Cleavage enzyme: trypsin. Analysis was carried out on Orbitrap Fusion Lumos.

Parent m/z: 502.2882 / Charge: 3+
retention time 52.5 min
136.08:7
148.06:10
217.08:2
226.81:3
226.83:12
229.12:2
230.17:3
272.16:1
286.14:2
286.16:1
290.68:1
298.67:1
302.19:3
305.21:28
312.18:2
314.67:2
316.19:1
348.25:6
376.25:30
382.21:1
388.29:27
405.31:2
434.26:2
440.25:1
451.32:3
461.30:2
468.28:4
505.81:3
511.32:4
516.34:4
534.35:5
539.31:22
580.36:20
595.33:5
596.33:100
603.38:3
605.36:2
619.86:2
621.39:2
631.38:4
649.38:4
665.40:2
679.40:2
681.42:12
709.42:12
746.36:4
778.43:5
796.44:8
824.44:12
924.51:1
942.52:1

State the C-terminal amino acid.
Glutamate, i.e. E.

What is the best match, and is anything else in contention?
[TMTpro]-AYGIDTK[TMTpro]E
Confidence: 99%

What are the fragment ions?
136.08 imm Y, 148.06 y1, 217.08 DT internal, 229.12 ID internal, 286.14 GID internal, 290.68 y2++, 305.21 cleaved tag, 348.25 a1, 376.25 b1, 511.32 a2, 516.34 TK[TMTpro]-H2O internal, 534.35 TK[TMTpro] internal, 539.31 b2, 580.36 y2, 596.33 b3, 649.38 DTK[TMTpro] internal, 679.40 b7++, 709.42 b4, 778.43 y4-H2O, 796.44 y4, 824.44 b5

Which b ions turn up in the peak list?
b1, b2, b3, b4, b5 and b7.

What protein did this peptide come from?
Nitrogen assimilation regulatory protein NtrX (ntrX, Q6MIW1), residues 450 to 457.